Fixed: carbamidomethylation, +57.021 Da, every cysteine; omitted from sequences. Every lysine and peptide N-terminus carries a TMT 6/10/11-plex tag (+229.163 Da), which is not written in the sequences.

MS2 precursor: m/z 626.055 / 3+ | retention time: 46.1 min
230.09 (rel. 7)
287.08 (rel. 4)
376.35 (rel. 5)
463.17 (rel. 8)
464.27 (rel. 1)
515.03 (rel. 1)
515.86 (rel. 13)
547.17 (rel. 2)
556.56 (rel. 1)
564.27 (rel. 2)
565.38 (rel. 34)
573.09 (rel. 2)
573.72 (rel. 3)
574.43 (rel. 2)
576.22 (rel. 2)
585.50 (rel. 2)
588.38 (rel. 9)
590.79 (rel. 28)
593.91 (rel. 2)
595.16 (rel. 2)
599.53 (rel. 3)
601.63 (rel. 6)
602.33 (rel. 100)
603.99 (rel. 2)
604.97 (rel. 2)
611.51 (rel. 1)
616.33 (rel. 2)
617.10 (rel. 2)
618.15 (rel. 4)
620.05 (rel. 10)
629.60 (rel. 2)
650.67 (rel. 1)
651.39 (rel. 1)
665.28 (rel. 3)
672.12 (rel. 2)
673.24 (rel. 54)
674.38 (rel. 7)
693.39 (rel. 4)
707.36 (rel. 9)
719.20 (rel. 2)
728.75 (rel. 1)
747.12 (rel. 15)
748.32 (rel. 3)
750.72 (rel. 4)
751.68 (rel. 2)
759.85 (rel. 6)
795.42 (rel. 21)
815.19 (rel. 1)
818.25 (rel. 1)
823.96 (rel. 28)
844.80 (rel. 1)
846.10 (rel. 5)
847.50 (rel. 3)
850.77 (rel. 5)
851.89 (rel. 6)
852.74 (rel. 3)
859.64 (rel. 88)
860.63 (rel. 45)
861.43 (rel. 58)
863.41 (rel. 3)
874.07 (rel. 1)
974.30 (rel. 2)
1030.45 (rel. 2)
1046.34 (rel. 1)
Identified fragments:
  463.17 y2 +SK
  576.22 y3 +L
  673.24 y4 +P
  1030.45 y5 +K
  515.86 y5^2+
  565.38 y6^2+ +V
  665.28 y8^2+ +AE
  795.42 y10^2+ +PY
  287.08 b1 +G
  618.15 b4 +PYA
  846.10 b6 +EV
  602.33 b7^2+ +K
  707.36 b9^2+ +PL
  750.72 b10^2+ +S
  747.12 b5 or y9^2+
  620.05 prec-18^3+
  464.27 y2 isotope
  674.38 y4 isotope
Peptide: GPYAEVKPLSK
Certainty: 99%
Modified residues: only the fixed ones | Explained intensity: 45% | Cleavages seen: 9 of 10 | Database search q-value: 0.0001 | Protein match: Neuron navigator 1 (Nav1, Q8CH77) | Residues: 180-190 | Observed mass: 1875.143 Da

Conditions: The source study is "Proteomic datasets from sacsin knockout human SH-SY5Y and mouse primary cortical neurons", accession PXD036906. The sample material stems from Mus musculus. The enzyme used for digestion was trypsin. Fragmented using CID. Fragment tolerance: 0.5 m/z.